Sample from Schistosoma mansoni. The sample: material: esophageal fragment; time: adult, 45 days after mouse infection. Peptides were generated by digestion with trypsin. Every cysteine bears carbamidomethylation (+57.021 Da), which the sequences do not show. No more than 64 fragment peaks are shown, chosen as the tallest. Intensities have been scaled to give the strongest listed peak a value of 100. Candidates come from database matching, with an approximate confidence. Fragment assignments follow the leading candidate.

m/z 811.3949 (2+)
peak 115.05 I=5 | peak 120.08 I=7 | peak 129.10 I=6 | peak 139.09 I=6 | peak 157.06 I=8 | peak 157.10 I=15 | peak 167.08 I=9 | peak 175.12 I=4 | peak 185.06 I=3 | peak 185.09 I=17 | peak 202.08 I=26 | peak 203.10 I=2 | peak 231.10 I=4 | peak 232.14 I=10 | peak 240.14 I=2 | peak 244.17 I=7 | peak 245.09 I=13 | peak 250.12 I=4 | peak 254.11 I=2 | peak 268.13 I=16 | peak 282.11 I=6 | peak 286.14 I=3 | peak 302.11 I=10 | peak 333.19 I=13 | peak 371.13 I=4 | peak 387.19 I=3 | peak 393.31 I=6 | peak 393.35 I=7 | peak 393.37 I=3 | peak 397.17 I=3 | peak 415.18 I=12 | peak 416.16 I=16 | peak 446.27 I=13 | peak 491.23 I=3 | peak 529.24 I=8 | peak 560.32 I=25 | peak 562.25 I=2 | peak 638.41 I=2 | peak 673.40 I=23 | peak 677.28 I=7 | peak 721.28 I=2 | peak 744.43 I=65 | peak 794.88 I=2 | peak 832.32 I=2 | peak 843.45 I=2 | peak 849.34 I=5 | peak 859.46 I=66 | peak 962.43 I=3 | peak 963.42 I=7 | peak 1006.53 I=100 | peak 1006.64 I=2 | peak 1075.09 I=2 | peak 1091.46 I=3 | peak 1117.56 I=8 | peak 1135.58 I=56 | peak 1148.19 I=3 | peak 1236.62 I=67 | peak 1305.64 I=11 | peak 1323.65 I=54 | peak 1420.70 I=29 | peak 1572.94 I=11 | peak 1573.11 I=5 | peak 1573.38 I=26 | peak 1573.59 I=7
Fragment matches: {"y1": 175.12, "y2": 232.14, "y3": 333.19, "y4": 446.27, "y5": 560.32, "y6": 673.40, "y7": 744.43, "y8": 859.46, "y9": 1006.53, "y10": 1135.58, "y11": 1236.62, "y12": 1323.65, "y13": 1420.70, "b2": 202.08, "y10-H2O": 1117.56, "y12-H2O": 1305.64, "b2-NH3": 185.06, "b3-NH3": 282.11, "internal PS-CO": 157.10, "internal PS-H2O": 167.08, "internal PS": 185.09, "internal TE-CO": 203.10, "internal TE": 231.10, "internal PST-H2O": 268.13, "internal PST": 286.14, "internal PSTE": 415.18, "internal PSTEF": 562.25, "internal PSTEFD": 677.28, "immonium F": 120.08}
Assignment: SNPSTEFDALNLTGR
Est. probability: 0.99
Could also be: nothing close
PTMs: none; Error: +0.5 ppm; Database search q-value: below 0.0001; Neutral mass: 1620.775 Da